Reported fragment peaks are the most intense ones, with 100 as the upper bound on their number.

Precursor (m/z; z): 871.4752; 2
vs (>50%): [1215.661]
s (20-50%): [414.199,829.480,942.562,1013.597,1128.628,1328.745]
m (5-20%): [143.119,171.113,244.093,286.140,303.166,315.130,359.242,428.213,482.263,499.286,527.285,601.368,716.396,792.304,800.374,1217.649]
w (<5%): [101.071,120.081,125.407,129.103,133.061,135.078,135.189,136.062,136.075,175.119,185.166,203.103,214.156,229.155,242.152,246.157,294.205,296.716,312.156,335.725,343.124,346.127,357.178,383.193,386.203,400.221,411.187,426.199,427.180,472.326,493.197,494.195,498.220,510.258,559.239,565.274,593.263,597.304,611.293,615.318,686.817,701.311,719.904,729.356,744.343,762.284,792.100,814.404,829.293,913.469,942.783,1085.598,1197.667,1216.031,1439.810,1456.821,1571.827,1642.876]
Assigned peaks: {"175.119": "y1", "246.157": "y2", "359.242": "y3", "472.326": "y4", "601.368": "y5", "716.396": "y6", "829.480": "y7", "942.562": "y8", "1013.597": "y9", "1128.628": "y10", "1215.661": "y11", "1328.745": "y12", "1571.827": "y14", "1642.876": "y15", "171.113": "b2", "286.140": "b3", "414.199": "b4", "527.285": "b5", "800.374": "b8", "913.469": "b9", "719.904": "y13-H2O 2+", "510.258": "b5-NH3", "143.119": "a2", "386.203": "a4", "499.286": "a5", "214.156": "int(QI-CO)", "242.152": "int(QI)", "244.093": "int(DQ)", "315.130": "int(ADQ)", "357.178": "int(DQI)", "428.213": "int(ADQI)", "101.071": "Q immonium"}
Peptide: VADQISDAILDEIIAR
ID confidence: very strong, 99%
Elemental formula: C75H128N20O27; Precursor error: +5.8 ppm; Source protein: S-adenosylmethionine synthase (metK, A0A1M6I210)

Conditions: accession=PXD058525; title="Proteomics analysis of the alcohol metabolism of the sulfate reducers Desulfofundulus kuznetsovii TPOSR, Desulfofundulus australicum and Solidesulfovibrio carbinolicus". Sample conditions: organism: Desulfofundulus kuznetsovii; strain: TPOSR; material: cells; genotype: wild type; treatment: electron donor: butanol; dose: 5 mM; medium: sulfate basal medium with cobalt and vitamin B12; time: mid-exponential phase; setting: 55 °C. Enzyme: trypsin. The fragmentation method was HCD, and the measurements were made on Orbitrap Exploris 480.